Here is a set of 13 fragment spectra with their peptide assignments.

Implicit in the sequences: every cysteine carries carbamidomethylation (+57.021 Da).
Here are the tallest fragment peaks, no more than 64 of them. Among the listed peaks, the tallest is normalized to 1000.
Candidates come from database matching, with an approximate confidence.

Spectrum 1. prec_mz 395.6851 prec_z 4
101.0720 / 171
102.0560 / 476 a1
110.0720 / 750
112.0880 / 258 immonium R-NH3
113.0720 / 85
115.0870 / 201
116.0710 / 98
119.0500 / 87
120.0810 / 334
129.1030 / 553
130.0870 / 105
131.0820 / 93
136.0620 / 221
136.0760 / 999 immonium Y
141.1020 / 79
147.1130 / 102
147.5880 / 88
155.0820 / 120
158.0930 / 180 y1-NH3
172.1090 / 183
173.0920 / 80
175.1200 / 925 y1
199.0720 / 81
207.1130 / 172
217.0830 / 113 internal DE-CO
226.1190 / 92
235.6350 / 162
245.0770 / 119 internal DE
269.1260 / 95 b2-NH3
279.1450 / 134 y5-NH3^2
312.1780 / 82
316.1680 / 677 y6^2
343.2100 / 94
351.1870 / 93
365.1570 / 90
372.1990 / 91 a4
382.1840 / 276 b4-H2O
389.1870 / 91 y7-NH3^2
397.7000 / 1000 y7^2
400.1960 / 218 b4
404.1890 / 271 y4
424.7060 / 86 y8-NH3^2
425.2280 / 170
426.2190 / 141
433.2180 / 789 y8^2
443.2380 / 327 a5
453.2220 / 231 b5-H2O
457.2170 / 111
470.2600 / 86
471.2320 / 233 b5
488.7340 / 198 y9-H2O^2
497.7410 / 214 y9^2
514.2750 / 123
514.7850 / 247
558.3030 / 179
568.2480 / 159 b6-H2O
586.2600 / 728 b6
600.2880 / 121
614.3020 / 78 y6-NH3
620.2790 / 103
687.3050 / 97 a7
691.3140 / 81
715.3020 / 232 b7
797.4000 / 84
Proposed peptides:
  ERGGADEAYGR[Methyl]GGDR | 0.85
Monoisotopic mass: 1578.7135 Da
Protein: RRM domain-containing protein (NCU04164, V5IPH9)
Measured neutral mass: 1578.711 Da

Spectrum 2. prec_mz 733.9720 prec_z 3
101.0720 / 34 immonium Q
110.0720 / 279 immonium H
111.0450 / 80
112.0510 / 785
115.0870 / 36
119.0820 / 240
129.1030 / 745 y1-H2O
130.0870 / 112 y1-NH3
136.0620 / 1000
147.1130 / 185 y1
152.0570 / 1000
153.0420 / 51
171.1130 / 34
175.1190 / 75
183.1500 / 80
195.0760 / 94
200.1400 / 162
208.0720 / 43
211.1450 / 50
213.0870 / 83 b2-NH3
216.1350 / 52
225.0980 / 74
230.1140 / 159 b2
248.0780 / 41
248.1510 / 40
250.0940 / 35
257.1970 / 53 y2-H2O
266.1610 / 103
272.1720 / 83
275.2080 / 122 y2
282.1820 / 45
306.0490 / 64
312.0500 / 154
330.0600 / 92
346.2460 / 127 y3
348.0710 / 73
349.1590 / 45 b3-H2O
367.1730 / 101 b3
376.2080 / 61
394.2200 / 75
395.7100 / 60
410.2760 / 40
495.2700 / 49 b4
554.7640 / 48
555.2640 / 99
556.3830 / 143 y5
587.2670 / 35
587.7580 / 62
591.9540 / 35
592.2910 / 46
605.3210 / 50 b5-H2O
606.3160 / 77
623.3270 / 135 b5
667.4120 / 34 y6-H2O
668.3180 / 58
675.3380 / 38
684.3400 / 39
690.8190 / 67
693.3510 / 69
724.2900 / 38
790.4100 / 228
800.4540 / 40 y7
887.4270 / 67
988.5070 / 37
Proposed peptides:
  TQHKQPDS[Phospho]DS[Phospho]DDEPIAKK picked at isotope +1 | 0.99
Monoisotopic mass: 2197.8930 Da
Protein: DNA topoisomerase I (NCU09118, V5IQ16)
Measured neutral mass: 2198.894 Da (M+1 peak)

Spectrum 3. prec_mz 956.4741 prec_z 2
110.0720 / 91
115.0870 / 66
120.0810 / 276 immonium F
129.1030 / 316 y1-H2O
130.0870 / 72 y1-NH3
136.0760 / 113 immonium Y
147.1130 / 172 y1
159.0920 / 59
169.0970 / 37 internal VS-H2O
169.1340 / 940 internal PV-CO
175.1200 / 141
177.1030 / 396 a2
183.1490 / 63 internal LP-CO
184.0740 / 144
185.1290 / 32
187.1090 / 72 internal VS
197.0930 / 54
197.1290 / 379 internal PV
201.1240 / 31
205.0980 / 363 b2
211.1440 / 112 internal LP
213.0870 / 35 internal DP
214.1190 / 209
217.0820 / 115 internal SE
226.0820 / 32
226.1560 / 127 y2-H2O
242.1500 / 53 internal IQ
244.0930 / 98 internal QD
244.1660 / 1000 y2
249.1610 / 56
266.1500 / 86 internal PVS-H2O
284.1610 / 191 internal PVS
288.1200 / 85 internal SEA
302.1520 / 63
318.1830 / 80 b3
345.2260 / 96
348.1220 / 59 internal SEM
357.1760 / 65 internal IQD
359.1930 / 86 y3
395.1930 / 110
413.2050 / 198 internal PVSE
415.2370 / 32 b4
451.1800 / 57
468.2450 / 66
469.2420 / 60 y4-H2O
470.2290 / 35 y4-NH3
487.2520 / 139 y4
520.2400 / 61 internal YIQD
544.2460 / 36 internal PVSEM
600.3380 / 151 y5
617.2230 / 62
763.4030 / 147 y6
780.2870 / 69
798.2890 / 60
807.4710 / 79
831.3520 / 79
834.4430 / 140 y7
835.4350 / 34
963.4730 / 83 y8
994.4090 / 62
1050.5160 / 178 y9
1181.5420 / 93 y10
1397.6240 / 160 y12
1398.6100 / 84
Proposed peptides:
  GFLPVSEMSEAYIQDPK picked at isotope +1 | 0.99
Monoisotopic mass: 1909.9132 Da
Protein: rRNA biogenesis protein RRP5 (NCU06272, Q7SB69)
Measured neutral mass: 1910.934 Da (M+1 peak)

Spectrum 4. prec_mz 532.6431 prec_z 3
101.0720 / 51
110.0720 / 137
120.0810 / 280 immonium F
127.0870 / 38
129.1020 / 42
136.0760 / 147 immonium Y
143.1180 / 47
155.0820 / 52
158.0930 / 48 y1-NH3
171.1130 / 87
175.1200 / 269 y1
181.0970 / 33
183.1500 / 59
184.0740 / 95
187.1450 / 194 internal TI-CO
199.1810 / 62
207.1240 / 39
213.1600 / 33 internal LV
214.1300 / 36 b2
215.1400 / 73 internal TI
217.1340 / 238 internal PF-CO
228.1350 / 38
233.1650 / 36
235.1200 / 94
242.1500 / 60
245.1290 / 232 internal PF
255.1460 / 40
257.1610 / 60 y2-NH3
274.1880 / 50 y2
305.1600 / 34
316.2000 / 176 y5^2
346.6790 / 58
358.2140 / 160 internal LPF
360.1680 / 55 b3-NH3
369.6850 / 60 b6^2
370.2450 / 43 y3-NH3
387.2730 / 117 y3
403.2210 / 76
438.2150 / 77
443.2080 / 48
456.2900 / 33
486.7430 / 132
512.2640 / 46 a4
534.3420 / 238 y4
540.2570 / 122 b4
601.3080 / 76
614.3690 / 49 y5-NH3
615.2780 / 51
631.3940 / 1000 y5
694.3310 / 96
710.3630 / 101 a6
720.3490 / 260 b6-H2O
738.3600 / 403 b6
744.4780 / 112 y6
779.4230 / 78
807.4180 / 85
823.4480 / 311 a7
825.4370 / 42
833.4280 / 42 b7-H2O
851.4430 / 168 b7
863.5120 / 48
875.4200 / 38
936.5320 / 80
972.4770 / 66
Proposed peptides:
  GRYYPTILPFLVR picked at isotope +1 | 0.99
Monoisotopic mass: 1593.9031 Da
Protein: Pre-rRNA-processing protein RIX1 (NCU00059, Q7RW40)
Measured neutral mass: 1594.907 Da (M+1 peak)

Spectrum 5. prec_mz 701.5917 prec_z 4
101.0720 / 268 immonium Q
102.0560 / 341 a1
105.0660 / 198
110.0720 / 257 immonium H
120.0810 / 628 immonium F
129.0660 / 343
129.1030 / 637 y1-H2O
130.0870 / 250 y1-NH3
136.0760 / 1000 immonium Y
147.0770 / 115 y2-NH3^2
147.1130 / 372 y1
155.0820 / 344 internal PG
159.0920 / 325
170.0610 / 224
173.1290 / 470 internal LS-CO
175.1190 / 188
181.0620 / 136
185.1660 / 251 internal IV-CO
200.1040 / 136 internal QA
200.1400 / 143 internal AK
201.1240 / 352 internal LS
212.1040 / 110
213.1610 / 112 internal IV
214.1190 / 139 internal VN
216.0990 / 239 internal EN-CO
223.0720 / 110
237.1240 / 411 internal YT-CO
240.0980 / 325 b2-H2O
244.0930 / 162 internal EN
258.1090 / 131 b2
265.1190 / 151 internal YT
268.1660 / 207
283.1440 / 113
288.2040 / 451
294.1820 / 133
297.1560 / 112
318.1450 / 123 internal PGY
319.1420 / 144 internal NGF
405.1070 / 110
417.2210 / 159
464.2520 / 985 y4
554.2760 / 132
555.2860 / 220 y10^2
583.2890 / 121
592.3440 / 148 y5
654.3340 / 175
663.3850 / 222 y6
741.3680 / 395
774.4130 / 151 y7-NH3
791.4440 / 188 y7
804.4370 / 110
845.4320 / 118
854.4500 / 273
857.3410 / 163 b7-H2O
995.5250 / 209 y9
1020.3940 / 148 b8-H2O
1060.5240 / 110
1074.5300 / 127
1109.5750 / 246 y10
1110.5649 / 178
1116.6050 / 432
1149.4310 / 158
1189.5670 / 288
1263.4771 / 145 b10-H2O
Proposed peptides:
  EQYTTHDYENLSIVNGFQAKPGYK picked at isotope +1 | 0.85
Monoisotopic mass: 2801.3297 Da
Protein: ribose-phosphate diphosphokinase (NCU01786, Q1K4Q8)
Measured neutral mass: 2802.338 Da (M+1 peak)

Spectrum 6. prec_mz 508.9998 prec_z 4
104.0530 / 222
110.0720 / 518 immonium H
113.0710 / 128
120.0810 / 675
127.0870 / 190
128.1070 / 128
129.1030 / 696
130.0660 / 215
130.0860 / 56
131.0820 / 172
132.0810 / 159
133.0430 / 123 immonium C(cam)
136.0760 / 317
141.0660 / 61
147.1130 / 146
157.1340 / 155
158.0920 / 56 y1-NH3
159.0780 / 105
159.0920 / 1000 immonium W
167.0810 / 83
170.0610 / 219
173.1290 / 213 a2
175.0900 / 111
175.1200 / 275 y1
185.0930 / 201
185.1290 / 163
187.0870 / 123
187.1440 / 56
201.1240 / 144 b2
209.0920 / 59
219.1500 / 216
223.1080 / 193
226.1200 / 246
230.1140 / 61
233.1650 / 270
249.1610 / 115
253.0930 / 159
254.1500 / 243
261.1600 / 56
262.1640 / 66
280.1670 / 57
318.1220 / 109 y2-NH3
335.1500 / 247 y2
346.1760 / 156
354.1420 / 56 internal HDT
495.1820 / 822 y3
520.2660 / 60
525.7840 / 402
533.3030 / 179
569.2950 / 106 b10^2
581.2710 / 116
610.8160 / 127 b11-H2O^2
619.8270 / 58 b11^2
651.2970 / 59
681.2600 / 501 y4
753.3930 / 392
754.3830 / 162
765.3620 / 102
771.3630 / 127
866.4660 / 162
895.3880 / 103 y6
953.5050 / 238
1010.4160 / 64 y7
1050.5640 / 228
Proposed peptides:
  VTDKLTQVHDTIWCCR picked at isotope +1 | 0.99
Monoisotopic mass: 2030.9666 Da
Protein: Proteasome subunit beta (pcb-1, Q7S0Q9)
Measured neutral mass: 2031.970 Da (M+1 peak)

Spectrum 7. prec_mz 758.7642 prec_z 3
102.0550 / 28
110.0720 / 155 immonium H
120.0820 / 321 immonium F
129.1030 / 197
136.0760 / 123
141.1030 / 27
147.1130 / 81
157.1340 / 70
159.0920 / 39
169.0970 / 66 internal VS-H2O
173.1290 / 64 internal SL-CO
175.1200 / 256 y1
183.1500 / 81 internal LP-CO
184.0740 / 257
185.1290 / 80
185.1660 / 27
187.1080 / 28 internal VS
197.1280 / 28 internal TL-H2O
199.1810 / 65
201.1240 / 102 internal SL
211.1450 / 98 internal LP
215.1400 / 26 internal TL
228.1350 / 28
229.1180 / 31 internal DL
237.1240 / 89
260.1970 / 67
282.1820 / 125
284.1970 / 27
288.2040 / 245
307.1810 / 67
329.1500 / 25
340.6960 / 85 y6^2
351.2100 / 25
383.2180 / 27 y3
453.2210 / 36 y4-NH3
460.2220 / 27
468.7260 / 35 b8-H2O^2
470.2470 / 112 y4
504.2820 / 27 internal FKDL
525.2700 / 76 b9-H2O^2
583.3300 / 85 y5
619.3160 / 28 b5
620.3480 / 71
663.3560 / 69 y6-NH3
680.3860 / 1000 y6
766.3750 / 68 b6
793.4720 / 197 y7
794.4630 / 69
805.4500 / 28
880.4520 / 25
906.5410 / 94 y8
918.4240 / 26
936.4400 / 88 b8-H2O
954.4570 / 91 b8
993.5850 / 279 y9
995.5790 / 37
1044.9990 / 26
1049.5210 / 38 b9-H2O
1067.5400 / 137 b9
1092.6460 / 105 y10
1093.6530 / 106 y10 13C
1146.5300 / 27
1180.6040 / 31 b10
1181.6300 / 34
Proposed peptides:
  DFKDLFSTLIVSLLPLSAHR picked at isotope +2 | 0.99
Monoisotopic mass: 2271.2627 Da
Protein: Developmental regulator flbA (NCU08319, V5IQ27)
Measured neutral mass: 2273.271 Da (M+2 peak)

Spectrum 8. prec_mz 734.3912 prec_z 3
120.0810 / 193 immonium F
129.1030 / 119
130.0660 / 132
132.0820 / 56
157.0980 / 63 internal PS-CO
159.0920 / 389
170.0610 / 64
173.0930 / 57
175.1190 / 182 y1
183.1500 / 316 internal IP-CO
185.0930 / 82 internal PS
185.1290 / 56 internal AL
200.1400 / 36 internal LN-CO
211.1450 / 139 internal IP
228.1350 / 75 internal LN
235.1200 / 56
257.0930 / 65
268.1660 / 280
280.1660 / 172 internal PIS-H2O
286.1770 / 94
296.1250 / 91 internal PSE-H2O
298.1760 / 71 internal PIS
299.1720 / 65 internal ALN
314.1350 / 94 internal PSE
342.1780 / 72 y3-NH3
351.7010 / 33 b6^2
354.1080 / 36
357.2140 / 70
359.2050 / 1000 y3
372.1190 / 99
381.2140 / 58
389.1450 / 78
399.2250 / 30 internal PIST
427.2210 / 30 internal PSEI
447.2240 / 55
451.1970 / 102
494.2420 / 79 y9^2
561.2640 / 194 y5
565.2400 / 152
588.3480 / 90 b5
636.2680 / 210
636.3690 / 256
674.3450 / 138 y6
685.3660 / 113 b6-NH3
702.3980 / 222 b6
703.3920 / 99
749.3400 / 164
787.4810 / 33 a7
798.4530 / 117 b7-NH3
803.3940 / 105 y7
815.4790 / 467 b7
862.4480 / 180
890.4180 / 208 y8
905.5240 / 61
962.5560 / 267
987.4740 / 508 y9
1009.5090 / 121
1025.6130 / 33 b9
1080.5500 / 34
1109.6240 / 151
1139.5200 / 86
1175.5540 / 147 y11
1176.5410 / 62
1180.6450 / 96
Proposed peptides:
  KFQALNIPISTPSEISDPSR picked at isotope +1 | 0.99
Monoisotopic mass: 2199.1535 Da
Protein: Small ribosomal subunit protein bS1m (mrp51, A7UWX2)
Measured neutral mass: 2200.152 Da (M+1 peak)

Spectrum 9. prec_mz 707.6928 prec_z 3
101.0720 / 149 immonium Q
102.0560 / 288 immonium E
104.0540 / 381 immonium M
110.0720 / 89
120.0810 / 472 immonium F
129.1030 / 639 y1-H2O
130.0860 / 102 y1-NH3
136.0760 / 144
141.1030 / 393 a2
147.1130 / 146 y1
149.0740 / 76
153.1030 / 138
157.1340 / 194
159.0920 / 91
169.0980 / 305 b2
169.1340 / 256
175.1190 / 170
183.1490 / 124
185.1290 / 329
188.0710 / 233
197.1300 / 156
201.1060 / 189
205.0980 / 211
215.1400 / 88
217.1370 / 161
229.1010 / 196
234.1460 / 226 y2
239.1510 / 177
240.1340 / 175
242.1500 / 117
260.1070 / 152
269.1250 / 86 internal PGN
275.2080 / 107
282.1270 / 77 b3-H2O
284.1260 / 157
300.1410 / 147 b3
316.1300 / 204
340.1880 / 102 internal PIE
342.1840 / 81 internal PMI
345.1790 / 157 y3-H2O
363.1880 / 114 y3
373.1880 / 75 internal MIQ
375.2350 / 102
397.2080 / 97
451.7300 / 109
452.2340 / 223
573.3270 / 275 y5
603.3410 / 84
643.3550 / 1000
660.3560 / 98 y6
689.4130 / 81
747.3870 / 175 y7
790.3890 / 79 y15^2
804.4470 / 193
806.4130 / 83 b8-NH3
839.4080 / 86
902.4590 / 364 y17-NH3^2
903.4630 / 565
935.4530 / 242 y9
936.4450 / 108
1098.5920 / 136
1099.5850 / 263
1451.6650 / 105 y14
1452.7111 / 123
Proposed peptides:
  APMIQKPGNTFGMSSPIESK picked at isotope +1 | 0.98
Monoisotopic mass: 2119.0442 Da
Protein: Arginase (aga-1, P33280)
Measured neutral mass: 2120.057 Da (M+1 peak)

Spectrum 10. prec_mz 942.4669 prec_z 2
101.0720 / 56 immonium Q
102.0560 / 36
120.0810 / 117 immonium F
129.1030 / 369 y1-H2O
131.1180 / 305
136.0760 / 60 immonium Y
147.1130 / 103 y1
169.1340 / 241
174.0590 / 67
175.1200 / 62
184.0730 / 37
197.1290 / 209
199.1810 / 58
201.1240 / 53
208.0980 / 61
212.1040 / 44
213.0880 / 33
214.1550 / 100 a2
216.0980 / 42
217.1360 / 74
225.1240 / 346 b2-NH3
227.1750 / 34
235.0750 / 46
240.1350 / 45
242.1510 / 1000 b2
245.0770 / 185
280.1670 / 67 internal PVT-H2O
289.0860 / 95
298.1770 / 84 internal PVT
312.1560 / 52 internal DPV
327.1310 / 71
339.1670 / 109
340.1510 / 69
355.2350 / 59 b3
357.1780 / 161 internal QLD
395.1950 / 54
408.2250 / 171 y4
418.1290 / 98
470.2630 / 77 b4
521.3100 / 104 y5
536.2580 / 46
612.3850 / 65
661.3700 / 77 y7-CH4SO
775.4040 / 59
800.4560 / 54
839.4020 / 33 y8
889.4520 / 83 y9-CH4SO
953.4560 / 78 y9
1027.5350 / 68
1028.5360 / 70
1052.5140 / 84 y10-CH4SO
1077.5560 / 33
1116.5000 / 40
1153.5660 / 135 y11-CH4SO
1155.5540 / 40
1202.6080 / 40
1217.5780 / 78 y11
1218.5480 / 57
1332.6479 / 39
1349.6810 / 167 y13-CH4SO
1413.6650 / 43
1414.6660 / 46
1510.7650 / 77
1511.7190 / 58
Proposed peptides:
  IQLDPVTYNNGM[Oxidation]IGGFK picked at isotope +1 | 0.90
  IQLDPVTYNN[Deamidated]GM[Oxidation]IGGFK | 0.05
A deamidated peptide is hard to tell from a heavier isotope of the unmodified one.
Monoisotopic mass: 1881.9295 Da
Protein: Mitochondrial phosphate carrier protein (NCU05390, Q1K8S4)
Measured neutral mass: 1882.919 Da (M+1 peak)

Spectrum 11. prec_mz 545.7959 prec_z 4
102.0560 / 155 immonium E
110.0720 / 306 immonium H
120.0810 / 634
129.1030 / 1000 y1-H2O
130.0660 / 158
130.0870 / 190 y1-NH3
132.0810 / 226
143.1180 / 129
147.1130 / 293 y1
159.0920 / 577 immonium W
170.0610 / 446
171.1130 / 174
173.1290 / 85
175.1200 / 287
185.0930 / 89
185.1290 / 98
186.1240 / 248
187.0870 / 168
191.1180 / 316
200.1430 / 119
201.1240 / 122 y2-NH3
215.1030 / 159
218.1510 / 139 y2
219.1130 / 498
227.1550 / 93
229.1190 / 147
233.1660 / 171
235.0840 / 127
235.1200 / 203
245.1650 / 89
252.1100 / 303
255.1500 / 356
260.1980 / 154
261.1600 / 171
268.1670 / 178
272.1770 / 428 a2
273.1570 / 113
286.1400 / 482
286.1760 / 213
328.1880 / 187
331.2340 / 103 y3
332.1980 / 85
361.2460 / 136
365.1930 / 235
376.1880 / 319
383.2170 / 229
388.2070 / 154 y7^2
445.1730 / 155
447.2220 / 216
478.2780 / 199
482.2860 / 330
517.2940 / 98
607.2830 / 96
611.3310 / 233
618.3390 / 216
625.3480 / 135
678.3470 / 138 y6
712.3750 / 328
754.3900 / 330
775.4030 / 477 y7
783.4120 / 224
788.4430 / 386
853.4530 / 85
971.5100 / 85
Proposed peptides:
  WISDAPHVSILGKPSMELAK picked at isotope +1 | 0.90
Monoisotopic mass: 2178.1507 Da
Protein: Presequence protease, mitochondrial (NCU11027, V5IP54)
Measured neutral mass: 2179.154 Da (M+1 peak)

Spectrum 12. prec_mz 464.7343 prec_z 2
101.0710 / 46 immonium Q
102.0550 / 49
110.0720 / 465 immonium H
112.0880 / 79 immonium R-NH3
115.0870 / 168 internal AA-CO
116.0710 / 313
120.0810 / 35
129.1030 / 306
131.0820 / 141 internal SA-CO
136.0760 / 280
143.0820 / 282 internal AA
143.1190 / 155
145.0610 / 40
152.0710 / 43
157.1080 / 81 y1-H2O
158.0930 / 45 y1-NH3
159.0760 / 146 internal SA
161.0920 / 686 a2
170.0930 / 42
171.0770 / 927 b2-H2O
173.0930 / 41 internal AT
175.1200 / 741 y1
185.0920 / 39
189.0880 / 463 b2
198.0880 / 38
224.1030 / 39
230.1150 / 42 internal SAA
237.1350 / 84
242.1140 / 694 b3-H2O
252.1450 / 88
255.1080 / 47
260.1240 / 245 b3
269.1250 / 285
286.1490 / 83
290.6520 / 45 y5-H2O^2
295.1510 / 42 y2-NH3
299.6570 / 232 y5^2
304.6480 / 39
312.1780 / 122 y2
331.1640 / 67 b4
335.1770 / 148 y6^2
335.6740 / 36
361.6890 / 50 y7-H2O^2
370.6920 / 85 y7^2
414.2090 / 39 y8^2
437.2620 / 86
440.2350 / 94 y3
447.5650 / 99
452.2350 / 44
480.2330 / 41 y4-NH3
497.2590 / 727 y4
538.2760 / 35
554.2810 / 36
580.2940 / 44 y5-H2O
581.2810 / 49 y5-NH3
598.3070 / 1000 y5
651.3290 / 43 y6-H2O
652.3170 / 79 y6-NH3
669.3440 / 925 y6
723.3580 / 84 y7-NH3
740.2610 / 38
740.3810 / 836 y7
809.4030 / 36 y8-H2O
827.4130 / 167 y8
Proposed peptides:
  TSAATGQHR | 0.99
Monoisotopic mass: 927.4522 Da
Protein: Woronin body major protein (hex-1, P87252)
Measured neutral mass: 927.454 Da
Specificity: one end was not made by the enzyme

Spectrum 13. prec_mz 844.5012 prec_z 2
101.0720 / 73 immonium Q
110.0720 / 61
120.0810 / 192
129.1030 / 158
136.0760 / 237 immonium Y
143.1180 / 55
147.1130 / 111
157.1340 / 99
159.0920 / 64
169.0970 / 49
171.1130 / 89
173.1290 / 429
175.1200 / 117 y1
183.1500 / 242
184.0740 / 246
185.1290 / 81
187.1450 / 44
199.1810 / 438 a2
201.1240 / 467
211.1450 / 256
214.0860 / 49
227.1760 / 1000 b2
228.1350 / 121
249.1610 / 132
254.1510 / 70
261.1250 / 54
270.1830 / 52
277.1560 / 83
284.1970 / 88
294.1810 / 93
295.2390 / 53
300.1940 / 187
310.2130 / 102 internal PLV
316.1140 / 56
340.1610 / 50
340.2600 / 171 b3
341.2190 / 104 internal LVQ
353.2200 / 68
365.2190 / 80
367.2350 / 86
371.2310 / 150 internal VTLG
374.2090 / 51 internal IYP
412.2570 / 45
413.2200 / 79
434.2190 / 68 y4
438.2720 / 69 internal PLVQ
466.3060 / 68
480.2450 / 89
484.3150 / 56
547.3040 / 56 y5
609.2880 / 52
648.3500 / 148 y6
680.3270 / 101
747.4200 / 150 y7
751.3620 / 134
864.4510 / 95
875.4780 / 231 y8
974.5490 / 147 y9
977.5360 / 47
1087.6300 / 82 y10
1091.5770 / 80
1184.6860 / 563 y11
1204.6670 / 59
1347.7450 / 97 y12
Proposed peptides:
  LLIYPLVQVTLGAMR picked at isotope +1 | 0.99
Monoisotopic mass: 1685.9902 Da
Protein: Ribosome assembly protein Noc2 (NCU02066, Q7SEZ7)
Measured neutral mass: 1686.988 Da (M+1 peak)

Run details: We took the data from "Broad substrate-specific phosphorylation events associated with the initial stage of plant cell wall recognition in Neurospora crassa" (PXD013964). The sample derives from Neurospora crassa. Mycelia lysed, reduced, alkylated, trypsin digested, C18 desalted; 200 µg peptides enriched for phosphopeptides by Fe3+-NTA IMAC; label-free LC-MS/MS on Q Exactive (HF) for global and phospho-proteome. The protein sample was treated with trypsin for digestion.